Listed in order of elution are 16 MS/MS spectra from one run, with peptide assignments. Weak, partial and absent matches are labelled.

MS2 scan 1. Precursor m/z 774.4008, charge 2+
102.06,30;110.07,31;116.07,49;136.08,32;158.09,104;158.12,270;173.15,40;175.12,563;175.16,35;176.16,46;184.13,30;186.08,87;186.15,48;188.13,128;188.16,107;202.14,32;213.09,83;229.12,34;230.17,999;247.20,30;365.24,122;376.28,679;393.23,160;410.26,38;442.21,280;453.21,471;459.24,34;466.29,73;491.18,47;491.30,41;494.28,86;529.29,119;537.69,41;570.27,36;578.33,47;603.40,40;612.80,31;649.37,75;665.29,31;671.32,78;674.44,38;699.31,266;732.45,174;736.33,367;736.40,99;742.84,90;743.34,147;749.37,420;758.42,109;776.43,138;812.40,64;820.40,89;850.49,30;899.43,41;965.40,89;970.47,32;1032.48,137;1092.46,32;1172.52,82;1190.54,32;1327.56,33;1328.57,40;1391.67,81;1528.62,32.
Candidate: (tmt)-D(-h2o)DQEISASDK(tmt), about even, 45% / (tmt)-DD(-h2o)QEISASDK(tmt), about even, 45%
Same sequence; the site is what is uncertain.
From protein: Titin (Ttn, A2ASS6); Taxon: Mus musculus
What each peak is for the first candidate: 376.28 = y(1), 491.30 = y(2), 578.33 = y(3), 649.37 = y(4), 736.40 = y(5), 442.21 = b(2), 570.27 = b(3), 699.31 = b(4), 812.40 = b(5), 899.43 = b(6), 970.47 = b(7), 1172.52 = b(9), 671.32 = a(4), 102.06 = Imm-E, 230.17 = tag ion

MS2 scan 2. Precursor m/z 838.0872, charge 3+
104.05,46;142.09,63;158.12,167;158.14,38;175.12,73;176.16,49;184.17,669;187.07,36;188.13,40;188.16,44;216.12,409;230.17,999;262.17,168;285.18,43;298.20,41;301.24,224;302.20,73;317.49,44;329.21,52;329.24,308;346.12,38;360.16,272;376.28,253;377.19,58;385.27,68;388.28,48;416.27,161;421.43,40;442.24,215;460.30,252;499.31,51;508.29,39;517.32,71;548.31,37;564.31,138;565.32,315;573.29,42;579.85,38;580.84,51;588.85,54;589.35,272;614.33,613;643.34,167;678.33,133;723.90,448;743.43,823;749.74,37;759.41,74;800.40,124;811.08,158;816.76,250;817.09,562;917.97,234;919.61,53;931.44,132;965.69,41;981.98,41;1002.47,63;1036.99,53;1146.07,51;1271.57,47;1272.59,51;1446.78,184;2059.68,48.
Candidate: (tmt)-VSM(ox)N(deam)GEMAPGDEEGK(tmt)EK(tmt), highly likely, 90%
Elemental formula: C96[13C]12H177N22[15N]3O38S2; From protein: LIM and calponin homology domains-containing protein 1 (Limch1, Q3UH68); Taxon: Mus musculus
What each peak is: 376.28 = y(1), 919.61 = y(4), 460.30 = y(4)(2+), 589.35 = y(6)(2+), 1446.78 = y(9), 723.90 = y(9)(2+), 759.41 = y(10)(2+), 917.97 = y(13)(2+), 329.24 = b(1), 416.27 = b(2), 678.33 = b(4), 499.31 = b(3)-CH4SO, 614.33 = b(4)-CH4SO, 800.40 = b(6)-CH4SO, 931.44 = b(7)-CH4SO, 1002.47 = b(8)-CH4SO, 301.24 = a(1), 388.28 = a(2), 816.76 = prec-CH4SO(3+), 104.05 = Imm-M, 230.17 = tag ion, 817.09 = prec-CH4SO(3+) M+1

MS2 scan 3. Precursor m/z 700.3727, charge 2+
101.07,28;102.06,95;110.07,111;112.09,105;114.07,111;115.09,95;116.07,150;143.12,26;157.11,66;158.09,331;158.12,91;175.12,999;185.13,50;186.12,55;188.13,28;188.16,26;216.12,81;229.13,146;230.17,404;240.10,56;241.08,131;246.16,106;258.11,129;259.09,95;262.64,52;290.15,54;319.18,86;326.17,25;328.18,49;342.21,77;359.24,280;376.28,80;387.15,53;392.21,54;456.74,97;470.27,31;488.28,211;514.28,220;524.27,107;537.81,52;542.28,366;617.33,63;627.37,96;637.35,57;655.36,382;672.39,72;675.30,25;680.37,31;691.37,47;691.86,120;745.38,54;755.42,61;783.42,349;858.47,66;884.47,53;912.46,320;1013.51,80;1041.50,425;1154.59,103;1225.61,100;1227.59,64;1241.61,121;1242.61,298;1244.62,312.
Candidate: (tmt)-D(-h2o)QSLQEELAR, more likely than not, 75% / (tmt)-DQS(-h2o)LQEELAR, less likely, 15%
Same sequence; the site is what is uncertain.
From protein: Alpha-actinin-2 (Actn2, Q9JI91); Taxon: Mus musculus
What each peak is for the first candidate: 175.12 = y(1), 246.16 = y(2), 359.24 = y(3), 488.28 = y(4), 617.33 = y(5), 745.38 = y(6), 858.47 = y(7), 542.28 = b(3), 655.36 = b(4), 783.42 = b(5), 912.46 = b(6), 1041.50 = b(7), 1154.59 = b(8), 157.11 = y(1)-H2O, 158.09 = y(1)-NH3, 229.13 = y(2)-NH3, 342.21 = y(3)-NH3, 470.27 = y(4)-H2O, 524.27 = b(3)-H2O, 637.35 = b(4)-H2O, 514.28 = a(3), 627.37 = a(4), 755.42 = a(5), 884.47 = a(6), 1013.51 = a(7), 691.37 = prec-H2O(2+), 691.86 = prec-NH3(2+), 185.13 = internal LA, 240.10 = internal QE-H2O, 241.08 = internal EE-H2O, 258.11 = internal QE, 259.09 = internal EE, 387.15 = internal QEE, 101.07 = Imm-Q, 102.06 = Imm-E, 112.09 = Imm-R-NH3, 230.17 = tag ion

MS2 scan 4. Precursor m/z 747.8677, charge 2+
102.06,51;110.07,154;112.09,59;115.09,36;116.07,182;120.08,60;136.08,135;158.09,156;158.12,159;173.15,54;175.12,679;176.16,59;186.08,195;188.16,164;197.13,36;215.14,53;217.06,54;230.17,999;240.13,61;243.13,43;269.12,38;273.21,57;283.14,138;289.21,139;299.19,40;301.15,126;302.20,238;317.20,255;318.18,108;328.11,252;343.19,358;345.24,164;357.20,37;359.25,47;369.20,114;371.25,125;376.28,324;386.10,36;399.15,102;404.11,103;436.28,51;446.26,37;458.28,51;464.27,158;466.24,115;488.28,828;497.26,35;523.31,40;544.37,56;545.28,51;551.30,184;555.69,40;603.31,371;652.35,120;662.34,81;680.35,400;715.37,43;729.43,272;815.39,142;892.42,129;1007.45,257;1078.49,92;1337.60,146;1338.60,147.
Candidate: (tmt)-SFSEPDDAVE(me)R, highly likely, 90%
Elemental formula: C61[13C]4H100N15[15N]O24; From protein: LIM domain only 7 (Lmo7, A0AAQ4VMW3); Taxon: Mus musculus
What each peak is: 175.12 = y(1), 318.18 = y(2), 488.28 = y(4), 603.31 = y(5), 815.39 = y(7), 317.20 = b(1), 464.27 = b(2), 551.30 = b(3), 680.35 = b(4), 892.42 = b(6), 1007.45 = b(7), 1078.49 = b(8), 158.09 = y(1)-NH3, 301.15 = y(2)-NH3, 446.26 = b(2)-H2O, 662.34 = b(4)-H2O, 289.21 = a(1), 436.28 = a(2), 523.31 = a(3), 652.35 = a(4), 215.14 = internal VE(me)-CO, 243.13 = internal VE(me), 328.11 = internal PDD, 399.15 = internal PDDA, 102.06 = Imm-E, 112.09 = Imm-R-NH3, 120.08 = Imm-F, 230.17 = tag ion

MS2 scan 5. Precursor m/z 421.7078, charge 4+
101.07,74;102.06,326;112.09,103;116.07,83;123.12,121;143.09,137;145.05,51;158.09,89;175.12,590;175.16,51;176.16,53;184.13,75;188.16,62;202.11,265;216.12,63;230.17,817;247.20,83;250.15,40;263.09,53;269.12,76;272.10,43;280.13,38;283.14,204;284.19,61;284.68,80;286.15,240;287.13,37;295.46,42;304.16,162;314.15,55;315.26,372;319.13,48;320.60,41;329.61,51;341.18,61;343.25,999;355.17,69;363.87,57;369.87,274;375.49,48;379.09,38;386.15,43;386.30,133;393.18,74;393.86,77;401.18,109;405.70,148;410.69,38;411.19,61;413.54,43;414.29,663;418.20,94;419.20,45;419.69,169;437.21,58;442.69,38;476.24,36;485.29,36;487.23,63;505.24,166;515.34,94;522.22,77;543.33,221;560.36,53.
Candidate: (tmt)-LAEQELLDSNER plus a calcium ion in place of two protons (+37.947 Da), site not determined, highly likely, 90%
From protein: Myosin-3 (Myh3, P13541); Taxon: Mus musculus
What each peak is: 175.12 = y(1), 304.16 = y(2), 418.20 = y(3), 505.24 = y(4), 329.61 = y(5)(2+), 386.15 = y(6)(2+), 442.69 = y(7)(2+), 343.25 = b(1), 414.29 = b(2), 543.33 = b(3), 158.09 = y(1)-NH3, 286.15 = y(2)-H2O, 287.13 = y(2)-NH3, 401.18 = y(3)-NH3, 487.23 = y(4)-H2O, 320.60 = y(5)-H2O(2+), 315.26 = a(1), 386.30 = a(2), 515.34 = a(3), 101.07 = Imm-Q, 102.06 = Imm-E, 112.09 = Imm-R-NH3, 230.17 = tag ion

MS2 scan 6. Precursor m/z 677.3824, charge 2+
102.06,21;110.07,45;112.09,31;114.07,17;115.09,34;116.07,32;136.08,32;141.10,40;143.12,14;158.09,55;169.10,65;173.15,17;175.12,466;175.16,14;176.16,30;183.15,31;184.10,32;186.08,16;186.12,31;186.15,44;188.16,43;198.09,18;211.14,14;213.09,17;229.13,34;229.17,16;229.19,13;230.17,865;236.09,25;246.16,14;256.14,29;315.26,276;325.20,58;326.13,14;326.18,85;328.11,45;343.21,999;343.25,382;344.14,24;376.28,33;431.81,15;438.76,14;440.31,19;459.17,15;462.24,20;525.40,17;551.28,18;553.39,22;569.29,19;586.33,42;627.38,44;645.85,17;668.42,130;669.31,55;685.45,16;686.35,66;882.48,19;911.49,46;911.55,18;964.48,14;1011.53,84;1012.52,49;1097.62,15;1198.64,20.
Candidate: (tmt)-LPLDK(succ)DPAR, highly likely, 90%
Elemental formula: C57[13C]4H101N14[15N]O19; From protein: Plectin (Plec, Q9QXS1); Taxon: Mus musculus
What each peak is: 175.12 = y(1), 246.16 = y(2), 343.21 = y(3), 686.35 = y(5), 343.25 = b(1), 440.31 = b(2), 553.39 = b(3), 668.42 = b(4), 158.09 = y(1)-NH3, 229.13 = y(2)-NH3, 325.20 = y(3)-H2O, 326.18 = y(3)-NH3, 315.26 = a(1), 525.40 = a(3), 141.10 = internal PA-CO, 169.10 = internal PA, 183.15 = internal PL-CO, 211.14 = internal PL, 213.09 = internal DP, 344.14 = internal DK(succ), 459.17 = internal DK(succ)D, 669.31 = internal PLDK(succ)D, 112.09 = Imm-R-NH3, 230.17 = tag ion

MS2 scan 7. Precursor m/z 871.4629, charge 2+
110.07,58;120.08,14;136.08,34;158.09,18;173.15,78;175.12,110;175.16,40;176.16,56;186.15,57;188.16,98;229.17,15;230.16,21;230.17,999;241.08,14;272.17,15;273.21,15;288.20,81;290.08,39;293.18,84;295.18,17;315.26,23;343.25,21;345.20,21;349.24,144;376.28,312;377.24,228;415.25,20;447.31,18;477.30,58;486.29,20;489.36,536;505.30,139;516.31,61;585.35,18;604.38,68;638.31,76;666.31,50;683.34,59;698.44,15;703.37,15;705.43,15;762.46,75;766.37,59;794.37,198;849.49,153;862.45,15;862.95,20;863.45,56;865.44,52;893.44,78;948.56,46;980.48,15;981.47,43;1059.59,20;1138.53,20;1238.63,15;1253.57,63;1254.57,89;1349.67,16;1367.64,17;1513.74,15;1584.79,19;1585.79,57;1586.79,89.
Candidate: (tmt)-FQC(cam)Q(deam)VSGTDLK(tmt), more likely than not, 80% / (tmt)-FQ(deam)C(cam)QVSGTDLK(tmt), less likely, 20%
Same sequence; the site is what is uncertain.
From protein: Titin (Ttn, A2ASS6); Taxon: Mus musculus
What each peak is for the first candidate: 376.28 = y(1), 489.36 = y(2), 604.38 = y(3), 705.43 = y(4), 762.46 = y(5), 849.49 = y(6), 948.56 = y(7), 377.24 = b(1), 505.30 = b(2), 794.37 = b(4), 893.44 = b(5), 980.48 = b(6), 1138.53 = b(8), 1253.57 = b(9), 1059.59 = y(8)-H2O, 349.24 = a(1), 477.30 = a(2), 766.37 = a(4), 865.44 = a(5), 862.95 = prec-NH3(2+), 290.08 = internal C(cam)Q(deam), 120.08 = Imm-F, 230.17 = tag ion, 1254.57 = b(9) M+1

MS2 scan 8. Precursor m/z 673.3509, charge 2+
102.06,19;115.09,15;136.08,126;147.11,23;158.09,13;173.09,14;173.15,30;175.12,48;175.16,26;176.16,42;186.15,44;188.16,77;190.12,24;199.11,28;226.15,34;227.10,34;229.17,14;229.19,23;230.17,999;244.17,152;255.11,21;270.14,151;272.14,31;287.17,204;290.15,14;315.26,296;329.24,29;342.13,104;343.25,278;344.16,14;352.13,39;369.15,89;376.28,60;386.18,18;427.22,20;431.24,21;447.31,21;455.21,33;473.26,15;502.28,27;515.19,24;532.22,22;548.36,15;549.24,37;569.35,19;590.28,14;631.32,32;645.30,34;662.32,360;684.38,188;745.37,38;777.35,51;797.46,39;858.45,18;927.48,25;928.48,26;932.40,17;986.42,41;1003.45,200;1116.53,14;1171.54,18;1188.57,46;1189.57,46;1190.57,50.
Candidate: (tmt)-LPEDLYND(-h2o)R, highly likely, 90%
Elemental formula: C57[13C]4H93N14[15N]O19; From protein: Cytochrome b-c1 complex subunit 7 (Uqcrb, Q9D855); Taxon: Mus musculus
What each peak is: 175.12 = y(1), 272.14 = y(2), 386.18 = y(3), 549.24 = y(4), 662.32 = y(5), 777.35 = y(6), 1003.45 = y(8), 343.25 = b(1), 569.35 = b(3), 684.38 = b(4), 797.46 = b(5), 158.09 = y(1)-NH3, 255.11 = y(2)-NH3, 369.15 = y(3)-NH3, 532.22 = y(4)-NH3, 645.30 = y(5)-NH3, 986.42 = y(8)-NH3, 315.26 = a(1), 199.11 = internal PE-CO, 227.10 = internal PE, 342.13 = internal PED, 455.21 = internal PEDL, 102.06 = Imm-E, 136.08 = Imm-Y, 230.17 = tag ion

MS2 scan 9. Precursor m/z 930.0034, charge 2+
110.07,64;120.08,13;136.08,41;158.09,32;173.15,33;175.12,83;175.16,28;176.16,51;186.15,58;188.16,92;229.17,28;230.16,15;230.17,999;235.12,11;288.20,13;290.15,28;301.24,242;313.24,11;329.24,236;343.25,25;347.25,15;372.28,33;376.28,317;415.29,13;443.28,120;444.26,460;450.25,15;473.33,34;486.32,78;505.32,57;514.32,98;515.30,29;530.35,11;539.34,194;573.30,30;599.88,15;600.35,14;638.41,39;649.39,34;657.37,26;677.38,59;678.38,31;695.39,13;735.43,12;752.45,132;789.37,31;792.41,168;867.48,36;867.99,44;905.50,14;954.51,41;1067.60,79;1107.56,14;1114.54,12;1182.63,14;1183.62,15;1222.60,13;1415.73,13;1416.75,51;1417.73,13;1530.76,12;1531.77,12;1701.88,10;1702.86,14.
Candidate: (tmt)-VNAYN(deam)LSDNVYK(tmt), almost certain, 98%
Elemental formula: C78[13C]8H133N17[15N]2O26; From protein: Nebulin (Neb, A0A571BF58); Taxon: Mus musculus
What each peak is: 376.28 = y(1), 539.34 = y(2), 638.41 = y(3), 752.45 = y(4), 867.48 = y(5), 954.51 = y(6), 1067.60 = y(7), 1182.63 = y(8), 1530.76 = y(11), 329.24 = b(1), 443.28 = b(2), 514.32 = b(3), 677.38 = b(4), 792.41 = b(5), 905.50 = b(6), 1107.56 = b(8), 735.43 = y(4)-NH3, 301.24 = a(1), 415.29 = a(2), 486.32 = a(3), 649.39 = a(4), 136.08 = Imm-Y, 230.17 = tag ion, 1183.62 = y(8) M+1, 1531.77 = y(11) M+1

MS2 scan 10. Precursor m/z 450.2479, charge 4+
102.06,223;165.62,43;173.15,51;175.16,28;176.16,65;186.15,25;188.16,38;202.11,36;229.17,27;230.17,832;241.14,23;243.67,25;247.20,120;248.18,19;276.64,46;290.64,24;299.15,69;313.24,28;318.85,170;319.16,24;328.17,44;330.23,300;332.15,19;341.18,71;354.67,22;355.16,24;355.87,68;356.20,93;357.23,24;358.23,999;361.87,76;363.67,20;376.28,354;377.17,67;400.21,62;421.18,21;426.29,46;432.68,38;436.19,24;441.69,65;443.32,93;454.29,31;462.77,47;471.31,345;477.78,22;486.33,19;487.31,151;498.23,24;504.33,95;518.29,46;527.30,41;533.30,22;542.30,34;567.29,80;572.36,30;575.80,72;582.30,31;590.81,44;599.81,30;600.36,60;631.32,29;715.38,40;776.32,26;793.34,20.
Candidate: (tmt)-QLEDELVSLQK(tmt) plus a calcium ion in place of two protons (+37.947 Da), site not determined, highly likely, 90%
From protein: Tropomyosin alpha-1 chain (Tpm1, P58771); Taxon: Mus musculus
What each peak is: 376.28 = y(1), 504.33 = y(2), 542.30 = y(7)(2+), 599.81 = y(8)(2+), 358.23 = b(1), 471.31 = b(2), 600.36 = b(3), 715.38 = b(4), 486.33 = y(2)-H2O, 487.31 = y(2)-NH3, 533.30 = y(7)-H2O(2+), 590.81 = y(8)-H2O(2+), 454.29 = b(2)-NH3, 330.23 = a(1), 443.32 = a(2), 572.36 = a(3), 102.06 = Imm-E, 230.17 = tag ion

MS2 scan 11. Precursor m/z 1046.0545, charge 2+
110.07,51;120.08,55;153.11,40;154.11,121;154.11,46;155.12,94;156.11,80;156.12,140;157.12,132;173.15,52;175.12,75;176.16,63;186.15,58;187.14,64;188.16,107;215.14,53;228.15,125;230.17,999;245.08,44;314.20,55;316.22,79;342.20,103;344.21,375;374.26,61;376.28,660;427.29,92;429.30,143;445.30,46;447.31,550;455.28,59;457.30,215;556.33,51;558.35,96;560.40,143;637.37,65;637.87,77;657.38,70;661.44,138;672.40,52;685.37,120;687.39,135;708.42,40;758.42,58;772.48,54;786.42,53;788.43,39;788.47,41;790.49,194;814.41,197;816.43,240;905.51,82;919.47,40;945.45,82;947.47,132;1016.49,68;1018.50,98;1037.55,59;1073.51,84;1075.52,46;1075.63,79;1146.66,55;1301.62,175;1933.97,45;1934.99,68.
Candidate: (tmt)-NLTEE(-h2o)M(ox)AGLDETIAK(tmt), highly likely, 85%
Elemental formula: C84[13C]8H153N19[15N]2O31S
What each peak is: 376.28 = y(1), 447.31 = y(2), 560.40 = y(3), 661.44 = y(4), 790.49 = y(5), 905.51 = y(6), 1075.63 = y(8), 1146.66 = y(9), 344.21 = b(1), 457.30 = b(2), 558.35 = b(3), 687.39 = b(4), 945.45 = b(6), 1016.49 = b(7), 1073.51 = b(8), 1301.62 = b(10), 772.48 = y(5)-H2O, 316.22 = a(1), 429.30 = a(2), 1037.55 = prec-NH3(2+), 187.14 = internal LT-CO, 215.14 = internal LT, 245.08 = internal DE, 230.17 = tag ion

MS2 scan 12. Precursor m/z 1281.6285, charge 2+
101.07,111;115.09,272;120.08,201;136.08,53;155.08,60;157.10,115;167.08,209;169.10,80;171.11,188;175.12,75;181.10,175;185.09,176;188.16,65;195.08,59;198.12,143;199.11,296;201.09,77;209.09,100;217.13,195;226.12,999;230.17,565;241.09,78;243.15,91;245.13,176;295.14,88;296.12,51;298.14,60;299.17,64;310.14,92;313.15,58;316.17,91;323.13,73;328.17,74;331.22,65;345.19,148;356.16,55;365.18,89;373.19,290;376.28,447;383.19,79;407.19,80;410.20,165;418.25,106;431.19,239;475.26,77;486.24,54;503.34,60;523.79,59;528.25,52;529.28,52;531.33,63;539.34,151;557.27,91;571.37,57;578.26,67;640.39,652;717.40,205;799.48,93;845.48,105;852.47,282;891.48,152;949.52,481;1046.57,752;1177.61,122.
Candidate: AEPTPSPQFPFADMPPPDTYK(tmt), highly likely, 90%
Elemental formula: C116[13C]4H173N24[15N]O35S; From protein: Titin (Ttn, A2ASS6); Taxon: Mus musculus
What each peak is: 376.28 = y(1), 539.34 = y(2), 640.39 = y(3), 852.47 = y(5), 949.52 = y(6), 1046.57 = y(7), 1177.61 = y(8), 201.09 = b(2), 298.14 = b(3), 295.14 = internal SPQ-H2O, 310.14 = internal PPD, 313.15 = internal SPQ, 316.17 = internal PFA, 373.19 = internal PQF, 383.19 = internal PTPS, 407.19 = internal PPPD, 410.20 = internal PSPQ, 431.19 = internal PFAD, 557.27 = internal PSPQF, 101.07 = Imm-Q, 120.08 = Imm-F, 136.08 = Imm-Y, 230.17 = tag ion

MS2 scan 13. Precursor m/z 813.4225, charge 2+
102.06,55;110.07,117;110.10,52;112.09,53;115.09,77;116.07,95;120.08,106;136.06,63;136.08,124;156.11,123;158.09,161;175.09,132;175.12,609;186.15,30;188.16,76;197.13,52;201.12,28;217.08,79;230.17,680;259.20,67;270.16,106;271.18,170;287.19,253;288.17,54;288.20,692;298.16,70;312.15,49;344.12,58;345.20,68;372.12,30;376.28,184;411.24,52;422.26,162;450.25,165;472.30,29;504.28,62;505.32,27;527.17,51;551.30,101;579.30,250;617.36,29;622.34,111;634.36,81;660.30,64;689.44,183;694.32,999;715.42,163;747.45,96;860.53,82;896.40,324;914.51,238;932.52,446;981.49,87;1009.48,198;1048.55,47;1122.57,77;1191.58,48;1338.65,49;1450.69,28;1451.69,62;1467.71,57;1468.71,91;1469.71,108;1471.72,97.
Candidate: (tmt)-GYEDW(ox)LLSEIR, highly likely, 90%
Elemental formula: C71[13C]4H113N16[15N]O23; From protein: Alpha-actinin-3 (Actn3, O88990); Taxon: Mus musculus
What each peak is: 175.12 = y(1), 288.20 = y(2), 504.28 = y(4), 617.36 = y(5), 932.52 = y(7), 287.19 = b(1), 450.25 = b(2), 579.30 = b(3), 694.32 = b(4), 896.40 = b(5), 1009.48 = b(6), 1122.57 = b(7), 1338.65 = b(9), 158.09 = y(1)-NH3, 271.18 = y(2)-NH3, 914.51 = y(7)-H2O, 1191.58 = b(8)-H2O, 259.20 = a(1), 422.26 = a(2), 551.30 = a(3), 981.49 = a(6), 201.12 = internal LS, 217.08 = internal SE, 102.06 = Imm-E, 112.09 = Imm-R-NH3, 136.08 = Imm-Y, 230.17 = tag ion

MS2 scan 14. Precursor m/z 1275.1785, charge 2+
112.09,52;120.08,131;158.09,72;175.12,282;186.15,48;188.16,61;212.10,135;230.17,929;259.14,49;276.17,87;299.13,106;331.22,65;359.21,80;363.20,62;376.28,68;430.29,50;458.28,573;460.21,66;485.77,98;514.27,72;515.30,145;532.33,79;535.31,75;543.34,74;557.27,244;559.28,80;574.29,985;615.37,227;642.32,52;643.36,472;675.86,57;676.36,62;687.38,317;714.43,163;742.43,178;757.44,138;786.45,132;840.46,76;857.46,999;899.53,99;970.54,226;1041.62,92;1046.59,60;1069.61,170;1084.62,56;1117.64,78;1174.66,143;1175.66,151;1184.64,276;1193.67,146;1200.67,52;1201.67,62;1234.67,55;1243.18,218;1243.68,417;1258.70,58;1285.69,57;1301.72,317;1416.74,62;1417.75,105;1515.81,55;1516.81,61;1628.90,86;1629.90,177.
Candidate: (tmt)-K(succ)GQVDLVDTM(ox)AFLVIPNSTR, highly likely, 90%
Elemental formula: C109[13C]4H186N27[15N]O36S; From protein: Titin (Ttn, A2ASS6); Taxon: Mus musculus
What each peak is: 175.12 = y(1), 276.17 = y(2), 363.20 = y(3), 574.29 = y(5), 687.38 = y(6), 786.45 = y(7), 899.53 = y(8), 1046.59 = y(9), 1117.64 = y(10), 458.28 = b(1), 515.30 = b(2), 643.36 = b(3), 742.43 = b(4), 857.46 = b(5), 970.54 = b(6), 1069.61 = b(7), 1184.64 = b(8), 1285.69 = b(9), 158.09 = y(1)-NH3, 259.14 = y(2)-NH3, 460.21 = y(4)-NH3, 557.27 = y(5)-NH3, 1200.67 = y(11)-CH4SO, 1301.72 = y(12)-CH4SO, 1416.74 = y(13)-CH4SO, 1515.81 = y(14)-CH4SO, 1628.90 = y(15)-CH4SO, 430.29 = a(1), 615.37 = a(3), 714.43 = a(4), 1041.62 = a(7), 1243.18 = prec-CH4SO(2+), 212.10 = internal PN, 299.13 = internal PNS, 112.09 = Imm-R-NH3, 120.08 = Imm-F, 230.17 = tag ion, 1201.67 = y(11)-CH4SO M+1, 1243.68 = prec-CH4SO(2+) M+1, 1417.75 = y(13)-CH4SO M+1, 1516.81 = y(14)-CH4SO M+1

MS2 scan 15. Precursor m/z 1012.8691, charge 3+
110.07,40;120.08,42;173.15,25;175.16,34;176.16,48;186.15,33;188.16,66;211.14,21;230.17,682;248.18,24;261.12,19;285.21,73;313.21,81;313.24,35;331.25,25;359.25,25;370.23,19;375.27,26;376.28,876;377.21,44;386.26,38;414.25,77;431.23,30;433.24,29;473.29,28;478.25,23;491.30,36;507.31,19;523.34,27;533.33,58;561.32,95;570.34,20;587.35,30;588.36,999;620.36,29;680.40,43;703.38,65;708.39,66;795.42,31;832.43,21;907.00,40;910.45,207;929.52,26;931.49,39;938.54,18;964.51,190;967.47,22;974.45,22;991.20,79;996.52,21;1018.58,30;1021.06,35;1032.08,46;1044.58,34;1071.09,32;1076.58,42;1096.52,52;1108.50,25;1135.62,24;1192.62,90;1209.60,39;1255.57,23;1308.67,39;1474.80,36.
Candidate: (tmt)-M(ox)TFFSDGELVFK(tmt)DIVEDPDK(tmt) with an M+1 precursor, almost certain, 99%
Elemental formula: C130[13C]12H218N25[15N]3O42S; From protein: Sarcalumenin (Srl, Q7TQ48); Taxon: Mus musculus
What each peak is: 376.28 = y(1), 491.30 = y(2), 588.36 = y(3), 703.38 = y(4), 832.43 = y(5), 931.49 = y(6), 1044.58 = y(7), 938.54 = y(12)(2+), 377.21 = b(1), 478.25 = b(2), 974.45 = b(6), 996.52 = b(13)(2+), 359.25 = y(1)-NH3, 473.29 = y(2)-H2O, 570.34 = y(3)-H2O, 414.25 = b(2)-CH4SO, 561.32 = b(3)-CH4SO, 708.39 = b(4)-CH4SO, 795.42 = b(5)-CH4SO, 910.45 = b(6)-CH4SO, 967.47 = b(7)-CH4SO, 1096.52 = b(8)-CH4SO, 1209.60 = b(9)-CH4SO, 1308.67 = b(10)-CH4SO, 991.20 = prec-CH4SO(3+), 620.36 = internal FK(tmt)D, 120.08 = Imm-F, 230.17 = tag ion

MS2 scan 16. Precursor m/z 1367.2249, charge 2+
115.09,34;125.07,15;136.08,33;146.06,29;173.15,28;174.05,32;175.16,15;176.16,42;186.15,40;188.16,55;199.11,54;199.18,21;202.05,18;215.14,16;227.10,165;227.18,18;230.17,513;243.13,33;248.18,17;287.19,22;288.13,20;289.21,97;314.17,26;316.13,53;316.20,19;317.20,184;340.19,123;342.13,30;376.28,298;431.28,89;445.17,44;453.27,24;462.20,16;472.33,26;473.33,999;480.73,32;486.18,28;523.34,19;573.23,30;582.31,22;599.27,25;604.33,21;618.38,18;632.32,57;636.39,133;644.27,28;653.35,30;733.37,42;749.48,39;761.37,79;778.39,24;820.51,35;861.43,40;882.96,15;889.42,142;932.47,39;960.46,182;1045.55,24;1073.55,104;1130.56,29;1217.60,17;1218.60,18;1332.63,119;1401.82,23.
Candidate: (tmt)-SPW(diox)EQAIGSDPELLEALYPK(tmt), highly likely, 90%
Elemental formula: C119[13C]8H195N25[15N]2O39; From protein: Myozenin-2 (Myoz2, Q9JJW5); Taxon: Mus musculus
What each peak is: 376.28 = y(1), 473.33 = y(2), 636.39 = y(3), 749.48 = y(4), 820.51 = y(5), 1401.82 = y(10), 317.20 = b(1), 632.32 = b(3), 761.37 = b(4), 889.42 = b(5), 960.46 = b(6), 1073.55 = b(7), 1130.56 = b(8), 1217.60 = b(9), 1332.63 = b(10), 618.38 = y(3)-H2O, 289.21 = a(1), 604.33 = a(3), 733.37 = a(4), 861.43 = a(5), 932.47 = a(6), 1045.55 = a(7), 199.11 = internal PE-CO, 199.18 = internal LL-CO, 215.14 = internal EL-CO, 227.10 = internal PE, 227.18 = internal LL, 243.13 = internal EL, 288.13 = internal PW(diox)-CO, 314.17 = internal LEA, 316.13 = internal PW(diox), 340.19 = internal PEL, 342.13 = internal DPE, 445.17 = internal PW(diox)E, 453.27 = internal PELL, 573.23 = internal PW(diox)EQ, 582.31 = internal PELLE, 644.27 = internal PW(diox)EQA, 653.35 = internal PELLEA, 136.08 = Imm-Y, 230.17 = tag ion, 1218.60 = b(9) M+1

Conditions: Sample organism: Mus musculus. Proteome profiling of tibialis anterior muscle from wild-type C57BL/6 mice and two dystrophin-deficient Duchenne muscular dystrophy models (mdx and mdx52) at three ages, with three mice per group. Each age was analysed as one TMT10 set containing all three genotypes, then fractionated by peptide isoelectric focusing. Recorded for this sample: strain: C57BL/6 background; material: tibialis anterior muscle; health: mixed: healthy and Duchenne muscular dystrophy models; time: 16 weeks of age; multiplexed genotypes: wild type, mdx, mdx52 (3 mice each); fraction: IEF fraction 17. Enzyme used for proteolysis: trypsin. Mass spectrometer Q Exactive, fragmentation HCD.